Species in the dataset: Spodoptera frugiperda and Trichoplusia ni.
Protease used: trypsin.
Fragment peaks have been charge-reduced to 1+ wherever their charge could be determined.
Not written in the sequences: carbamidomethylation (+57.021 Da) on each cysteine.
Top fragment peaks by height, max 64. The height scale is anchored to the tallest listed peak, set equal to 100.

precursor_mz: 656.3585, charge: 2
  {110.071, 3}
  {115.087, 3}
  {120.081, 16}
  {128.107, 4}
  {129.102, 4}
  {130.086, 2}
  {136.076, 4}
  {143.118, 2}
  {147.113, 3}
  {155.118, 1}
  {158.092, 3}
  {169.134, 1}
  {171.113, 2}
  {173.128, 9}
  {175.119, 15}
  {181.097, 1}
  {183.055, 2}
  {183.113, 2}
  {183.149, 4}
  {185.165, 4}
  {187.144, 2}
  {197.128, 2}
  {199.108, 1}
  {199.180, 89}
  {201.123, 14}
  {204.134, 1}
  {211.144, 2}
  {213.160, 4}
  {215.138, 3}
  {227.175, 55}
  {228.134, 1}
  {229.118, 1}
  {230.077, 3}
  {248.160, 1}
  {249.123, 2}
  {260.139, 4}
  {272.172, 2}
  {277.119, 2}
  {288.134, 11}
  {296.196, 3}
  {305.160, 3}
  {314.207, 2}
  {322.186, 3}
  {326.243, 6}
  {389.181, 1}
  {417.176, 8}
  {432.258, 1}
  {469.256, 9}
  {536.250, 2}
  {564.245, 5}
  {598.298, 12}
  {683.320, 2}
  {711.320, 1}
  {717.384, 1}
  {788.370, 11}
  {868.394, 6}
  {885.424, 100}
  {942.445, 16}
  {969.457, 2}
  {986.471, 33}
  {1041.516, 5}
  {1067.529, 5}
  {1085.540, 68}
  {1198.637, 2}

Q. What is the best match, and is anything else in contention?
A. {"LIVTPW(kyn)EFFR": "90%"}

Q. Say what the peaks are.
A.
immonium F: 120.081
y1-NH3+: 158.092
int TP-CO: 171.113
int VT-CO: 173.128
y1+: 175.119
int TP-H2O: 181.097
int VT-H2O: 183.113
int IV-CO: 185.165
int TP: 199.108
a2+: 199.180
int VT: 201.123
int IV: 213.160
b2+: 227.175
int EF-CO: 249.123
int PW(kyn)-CO: 260.139
int EF: 277.119
int PW(kyn): 288.134
int IVT-H2O: 296.196
y2-NH3+: 305.160
int IVT: 314.207
y2+: 322.186
b3+: 326.243
int TPW(kyn): 389.181
int PW(kyn)E: 417.176
y3+: 469.256
int PW(kyn)EF: 564.245
y4+: 598.298
y5+: 788.370
y6-NH3+: 868.394
y6+: 885.424
y7+: 986.471
y8-H2O+: 1067.529
y8+: 1085.540

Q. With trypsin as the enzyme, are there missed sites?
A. None.